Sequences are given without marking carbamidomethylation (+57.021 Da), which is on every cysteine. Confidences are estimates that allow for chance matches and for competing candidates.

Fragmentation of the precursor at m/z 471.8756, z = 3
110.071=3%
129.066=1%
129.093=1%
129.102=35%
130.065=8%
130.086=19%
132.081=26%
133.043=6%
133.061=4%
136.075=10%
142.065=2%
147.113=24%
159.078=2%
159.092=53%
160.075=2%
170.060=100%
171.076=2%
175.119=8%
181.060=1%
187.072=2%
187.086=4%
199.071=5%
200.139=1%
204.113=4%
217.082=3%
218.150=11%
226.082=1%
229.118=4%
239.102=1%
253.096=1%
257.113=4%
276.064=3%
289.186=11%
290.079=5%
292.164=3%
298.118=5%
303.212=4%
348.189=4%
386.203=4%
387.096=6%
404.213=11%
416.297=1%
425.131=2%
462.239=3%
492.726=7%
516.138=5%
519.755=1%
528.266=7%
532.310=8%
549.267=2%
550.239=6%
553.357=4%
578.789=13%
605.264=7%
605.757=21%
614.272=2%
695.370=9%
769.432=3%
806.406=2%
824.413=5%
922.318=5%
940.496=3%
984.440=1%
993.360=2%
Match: WQDCEYKDAAK
How sure: near certain, 99%
Modifications: only the fixed ones; Mass error: +1.3 ppm; Intensity explained: 53%; Cleavages seen: 10 of 10; Protein match: Kininogen-1 (KNG1, P01042); Position in protein: 91-101; Organism: Homo sapiens; Precursor neutral mass: 1412.605 Da; Order not fixed by the main ion series: none
Peaks accounted for:
110.071=3% <n/a>
129.066=1% <n/a>
129.093=1% <n/a>
129.102=35% <y1-H2O>
130.065=8% <n/a>
130.086=19% <y1-NH3>
132.081=26% <n/a>
133.043=6% <imm C(cam)>
133.061=4% <n/a>
136.075=10% <imm Y>
142.065=2% <n/a>
147.113=24% <y1>
159.078=2% <int. DA-CO>
159.092=53% <imm W>
160.075=2% <n/a>
170.060=100% <n/a>
171.076=2% <n/a>
175.119=8% <n/a>
181.060=1% <n/a>
187.072=2% <int. DA>
187.086=4% <n/a>
199.071=5% <n/a>
200.139=1% <y2-H2O>
204.113=4% <n/a>
217.082=3% <n/a>
218.150=11% <y2>
226.082=1% <n/a>
229.118=4% <n/a>
239.102=1% <n/a>
253.096=1% <n/a>
257.113=4% <n/a>
276.064=3% <int. DC>
289.186=11% <y3>
290.079=5% <int. CE>
292.164=3% <int. YK>
298.118=5% <b2-NH3>
303.212=4% <n/a>
348.189=4% <y6++>
386.203=4% <y4-H2O>
387.096=6% <n/a>
404.213=11% <y4>
416.297=1% <n/a>
425.131=2% <n/a>
462.239=3% <n/a>
492.726=7% <y8++>
516.138=5% <n/a>
519.755=1% <n/a>
528.266=7% <n/a>
532.310=8% <y5>
549.267=2% <n/a>
550.239=6% <y9++>
553.357=4% <n/a>
578.789=13% <n/a>
605.264=7% <y10-H2O++>
605.757=21% <y10-NH3++>
614.272=2% <y10++>
695.370=9% <y6>
769.432=3% <n/a>
806.406=2% <y7-H2O>
824.413=5% <y7>
922.318=5% <n/a>
940.496=3% <n/a>
984.440=1% <y8>
993.360=2% <n/a>

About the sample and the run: The analysed material came from Homo sapiens. Fragmentation | HCD.